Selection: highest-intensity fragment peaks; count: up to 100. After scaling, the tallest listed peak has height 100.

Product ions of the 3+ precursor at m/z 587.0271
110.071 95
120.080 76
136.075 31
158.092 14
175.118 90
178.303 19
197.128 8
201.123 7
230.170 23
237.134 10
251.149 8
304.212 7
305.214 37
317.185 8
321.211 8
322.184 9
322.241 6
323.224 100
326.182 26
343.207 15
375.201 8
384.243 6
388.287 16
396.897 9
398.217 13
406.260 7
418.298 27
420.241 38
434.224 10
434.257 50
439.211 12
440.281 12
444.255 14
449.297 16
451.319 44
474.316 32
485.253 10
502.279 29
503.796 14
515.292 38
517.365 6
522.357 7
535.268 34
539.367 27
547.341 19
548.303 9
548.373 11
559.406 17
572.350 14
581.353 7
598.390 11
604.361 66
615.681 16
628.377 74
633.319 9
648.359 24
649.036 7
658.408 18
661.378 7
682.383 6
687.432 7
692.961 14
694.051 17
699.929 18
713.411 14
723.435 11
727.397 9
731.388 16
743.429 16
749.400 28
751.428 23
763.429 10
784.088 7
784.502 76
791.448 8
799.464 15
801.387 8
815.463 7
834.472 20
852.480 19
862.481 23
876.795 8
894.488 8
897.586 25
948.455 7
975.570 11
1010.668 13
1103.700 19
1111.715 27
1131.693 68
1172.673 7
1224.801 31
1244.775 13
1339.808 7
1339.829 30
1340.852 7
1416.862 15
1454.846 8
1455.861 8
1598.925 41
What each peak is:
imm H: 110.07
y4: 784.50
y1: 451.32
whole tag: 305.21
b4: 749.40
b1: 418.30
y5: 897.59
b5: 862.48
b2: 547.34
y5++: 449.30
b4-H2O: 731.39
y6: 1010.67
b6: 975.57
p-NH3+++: 581.35
y4-NH3++: 384.24
Top candidate: [TMTpro]-LEN[Deamidated]SIIPVHK[TMTpro]
Confidence in the match: 0.75

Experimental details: Sample: Mus musculus. Digestion enzyme: trypsin. Recorded on Orbitrap Fusion Lumos.